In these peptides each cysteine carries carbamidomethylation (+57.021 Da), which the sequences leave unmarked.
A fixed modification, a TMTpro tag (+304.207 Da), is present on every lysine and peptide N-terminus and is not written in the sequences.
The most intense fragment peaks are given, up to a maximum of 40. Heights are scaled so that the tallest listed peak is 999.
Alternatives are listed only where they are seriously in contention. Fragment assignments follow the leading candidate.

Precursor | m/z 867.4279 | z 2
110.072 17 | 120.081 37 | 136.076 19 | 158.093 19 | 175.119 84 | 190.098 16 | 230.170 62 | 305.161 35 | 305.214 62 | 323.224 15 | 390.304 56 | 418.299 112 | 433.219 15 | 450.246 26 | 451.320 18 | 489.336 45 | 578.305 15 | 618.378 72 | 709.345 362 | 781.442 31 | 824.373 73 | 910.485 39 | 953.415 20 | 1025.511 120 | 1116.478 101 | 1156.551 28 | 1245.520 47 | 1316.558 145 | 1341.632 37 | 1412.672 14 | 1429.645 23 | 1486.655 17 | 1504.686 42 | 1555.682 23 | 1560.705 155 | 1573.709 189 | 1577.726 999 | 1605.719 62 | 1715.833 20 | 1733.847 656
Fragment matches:
120.081 imm. F
136.076 imm. Y
158.093 y1-NH3
175.119 y1
305.161 y2-NH3
305.214 cleaved tag
390.304 a1
418.299 b1
433.219 y4-NH3
450.246 y4
489.336 b2
578.305 y5
618.378 b3
709.345 y6
781.442 b4
824.373 y7
910.485 b5
953.415 y8
1025.511 b6
1116.478 y9
1156.551 b7
1245.520 y10
1316.558 y11
1341.632 b9
1412.672 b10
1733.847 p
Ranked matches:
1) LAEYEDMQGAFR	almost certain
Modified residues: only the fixed ones; Elemental formula: C70[13C]7H117N17[15N]2O24S; Precursor error: -0.2 ppm; Cleavages seen: 11 of 11; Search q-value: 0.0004; Source protein: Bis(5'-nucleosyl)-tetraphosphatase [asymmetrical] (NUDT2, A0A9F5MZH5); Residues: 184-195; Species: Python bivittatus; Observed mass: 1732.841 Da; Residues whose order the peaks leave open: none

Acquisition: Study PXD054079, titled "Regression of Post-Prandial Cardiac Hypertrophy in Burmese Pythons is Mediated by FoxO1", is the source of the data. The sample was obtained from Python bivittatus. Recorded for this sample: material: heart ventricle tissue; mixed: pooled feeding timepoints (TMT multiplex). Digestion of the proteins employed trypsin. Instrument of acquisition: Q Exactive HF-X. These are deconvoluted peaks, so an ion of higher charge, the precursor included, can appear at its 1+ m/z.